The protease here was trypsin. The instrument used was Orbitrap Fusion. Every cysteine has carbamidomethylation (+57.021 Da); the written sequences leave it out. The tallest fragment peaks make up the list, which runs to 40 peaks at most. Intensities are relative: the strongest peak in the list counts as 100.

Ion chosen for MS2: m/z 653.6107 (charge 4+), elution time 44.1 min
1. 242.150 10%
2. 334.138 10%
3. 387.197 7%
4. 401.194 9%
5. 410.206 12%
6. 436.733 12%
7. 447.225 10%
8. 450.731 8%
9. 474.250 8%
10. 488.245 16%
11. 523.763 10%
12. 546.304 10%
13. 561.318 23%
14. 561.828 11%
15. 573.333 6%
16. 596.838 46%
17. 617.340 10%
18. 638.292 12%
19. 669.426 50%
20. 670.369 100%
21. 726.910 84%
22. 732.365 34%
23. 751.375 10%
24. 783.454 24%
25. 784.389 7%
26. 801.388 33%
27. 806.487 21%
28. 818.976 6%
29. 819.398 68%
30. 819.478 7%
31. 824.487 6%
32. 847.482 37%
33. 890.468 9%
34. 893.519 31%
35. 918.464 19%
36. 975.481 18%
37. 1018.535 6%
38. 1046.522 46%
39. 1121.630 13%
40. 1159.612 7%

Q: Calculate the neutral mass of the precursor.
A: It comes to 2610.414 Da, via (m/z − 1.00728) × 4.

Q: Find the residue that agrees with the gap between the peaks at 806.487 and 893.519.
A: Gap: 87.032 | Match: serine (S) | Residue mass: 87.032

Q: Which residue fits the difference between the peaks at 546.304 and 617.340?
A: Delta = 71.036; match: alanine (A) (residue mass 71.037).

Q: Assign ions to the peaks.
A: 669.43: y_7 | 806.49: y_8 | 893.52: y_9 | 1121.63: y_11 | 561.32: y_11(2+) | 596.84: y_12(2+) | 670.37: y_13(2+) | 726.91: y_14(2+) | 783.45: y_15(2+) | 818.98: y_16(2+) | 847.48: y_17(2+) | 546.30: b_4 | 617.34: b_5 | 732.37: b_6 | 819.40: b_7 | 410.21: b_7(2+) | 918.46: b_8 | 975.48: b_9 | 488.25: b_9(2+) | 1046.52: b_10 | 523.76: b_10(2+) | 1159.61: b_11 | 801.39: b_7-H2O | 401.19: b_7-H2O(2+) | 450.73: b_8-H2O(2+) | 890.47: a_8 | 1018.54: a_10 | 242.15: int(GAI) | 334.14: int(FAD) | 447.23: int(LFAD) | 819.48: y_16(2+)+i

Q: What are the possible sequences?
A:
1) FRQ[Deamidated]IADSVGAILFADISHPAGLIAK	95%

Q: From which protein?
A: Serine hydroxymethyltransferase (glyA, A0A444W036, Flavobacterium anhuiense), residues 179 to 203.